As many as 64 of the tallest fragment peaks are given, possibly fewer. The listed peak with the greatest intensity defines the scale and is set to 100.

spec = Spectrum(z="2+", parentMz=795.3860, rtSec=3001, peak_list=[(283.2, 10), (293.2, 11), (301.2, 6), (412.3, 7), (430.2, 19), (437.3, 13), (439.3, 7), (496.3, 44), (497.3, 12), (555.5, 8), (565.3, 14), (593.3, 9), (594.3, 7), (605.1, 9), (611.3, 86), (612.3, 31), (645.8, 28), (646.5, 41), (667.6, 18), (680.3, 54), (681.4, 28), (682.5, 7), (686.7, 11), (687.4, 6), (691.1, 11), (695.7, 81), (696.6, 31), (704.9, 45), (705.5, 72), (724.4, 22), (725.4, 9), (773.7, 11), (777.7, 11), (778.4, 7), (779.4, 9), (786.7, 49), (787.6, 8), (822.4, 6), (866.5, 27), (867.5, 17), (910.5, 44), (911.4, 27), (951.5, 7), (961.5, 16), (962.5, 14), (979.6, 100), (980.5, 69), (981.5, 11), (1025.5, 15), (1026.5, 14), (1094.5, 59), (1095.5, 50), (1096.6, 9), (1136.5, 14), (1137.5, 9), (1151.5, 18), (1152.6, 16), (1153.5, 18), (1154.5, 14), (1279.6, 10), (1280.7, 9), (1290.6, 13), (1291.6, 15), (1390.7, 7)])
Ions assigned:
- y3 +KEY, 439.3
- y4 +G, 496.3
- y5 +N(+0.98), 611.3
- y6 +L, 724.4
- y7 +W, 910.5
- y8 +D, 1025.5
- y9 +Q, 1153.5
- y10 +H, 1290.6
- y10 2+, 645.8
- b4, 437.3
- b5 +Q, 565.3
- b6 +D, 680.3
- b7 +W, 866.5
- b8 +L, 979.6
- b9 +N(+0.98), 1094.5
- b10 +G, 1151.5
- b11 +K, 1279.6
- b12 2+ +E, 704.9
- y2-H2O, 293.2
- y5-H2O, 593.3
- y9-NH3, 1136.5
- b8-H2O, 961.5
- b12-H2O, 1390.7
- a8, 951.5
- parent-H2O 2+, 786.7
- y4 13C, 497.3
- y5 13C, 612.3
- b6 13C, 681.4
- y6 13C, 725.4
- b7 13C, 867.5
- y7 13C, 911.4
- b8 13C, 980.5
- b9 13C, 1095.5
- y9-NH3 13C, 1137.5
- b10 13C, 1152.6
- y9 13C, 1154.5
- b11 13C, 1280.7
Ranking:
* TVVHQDWLN(+0.98)GKEY (firm, 99%)
Chemical formula: C72H104N18O23
Monoisotopic mass: 1588.7522 Da
Precursor mass error: +3.3 ppm
Explained intensity: 69%
Cleavages seen: 10 of 12
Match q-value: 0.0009
Protein: Immunoglobulin heavy constant gamma 2 (IGHG2, P01859)
Protein's organism: Homo sapiens
Order not fixed by the main ion series: T1-V3

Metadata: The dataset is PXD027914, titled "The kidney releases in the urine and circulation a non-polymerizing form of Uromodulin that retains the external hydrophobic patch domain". Source organism: Homo sapiens. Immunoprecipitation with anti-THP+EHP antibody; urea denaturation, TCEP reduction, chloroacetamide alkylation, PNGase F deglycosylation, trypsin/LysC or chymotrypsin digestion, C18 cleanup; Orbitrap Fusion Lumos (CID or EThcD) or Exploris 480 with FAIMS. The sample: method: Orbitrap Fusion Lumos, chymotrypsin digest, CID. Digested with chymotrypsin. The peptide ions were fragmented by CID. Fragment tolerance: 0.5 m/z.